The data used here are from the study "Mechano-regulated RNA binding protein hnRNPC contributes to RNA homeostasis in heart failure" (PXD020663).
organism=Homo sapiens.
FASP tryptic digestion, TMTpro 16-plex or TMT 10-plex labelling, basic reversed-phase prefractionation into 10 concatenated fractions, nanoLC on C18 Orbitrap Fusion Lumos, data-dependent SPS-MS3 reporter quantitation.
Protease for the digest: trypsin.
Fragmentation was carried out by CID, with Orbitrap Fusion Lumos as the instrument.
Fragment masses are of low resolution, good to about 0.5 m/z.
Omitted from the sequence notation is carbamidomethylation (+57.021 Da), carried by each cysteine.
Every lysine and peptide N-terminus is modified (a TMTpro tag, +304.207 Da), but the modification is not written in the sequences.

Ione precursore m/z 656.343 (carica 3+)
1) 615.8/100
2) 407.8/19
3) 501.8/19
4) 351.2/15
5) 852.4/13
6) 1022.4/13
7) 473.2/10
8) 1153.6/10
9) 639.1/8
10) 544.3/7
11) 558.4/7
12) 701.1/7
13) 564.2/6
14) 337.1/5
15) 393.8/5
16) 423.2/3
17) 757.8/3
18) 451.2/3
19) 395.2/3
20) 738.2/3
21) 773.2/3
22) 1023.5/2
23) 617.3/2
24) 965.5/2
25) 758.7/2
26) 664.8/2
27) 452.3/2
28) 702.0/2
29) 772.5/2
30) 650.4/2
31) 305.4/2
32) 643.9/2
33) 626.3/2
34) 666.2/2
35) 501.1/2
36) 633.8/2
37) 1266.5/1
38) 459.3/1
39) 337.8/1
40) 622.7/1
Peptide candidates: {"VCHLMGINVTDFTR": "99%"}
PTMs: only the fixed ones; Calculated mass: 1966.0089 Da; Protein: Myosin-11 (MYH11, P35749); Location: 381-394; Organism: Homo sapiens; Order taken from the database: V1-C2, T10-D11, F12-R14
Interpreted peaks:
351.2 → b3++
407.8 → b4++
423.2 → y3
473.2 → b5++
501.8 → b6++
558.4 → b7++
564.2 → b2
615.8 → b8++
639.1 → y5
664.8 → b9++
738.2 → y6
852.4 → y7
965.5 → y8
1022.4 → y9
1023.5 → y9 isotope
1153.6 → y10
1266.5 → y11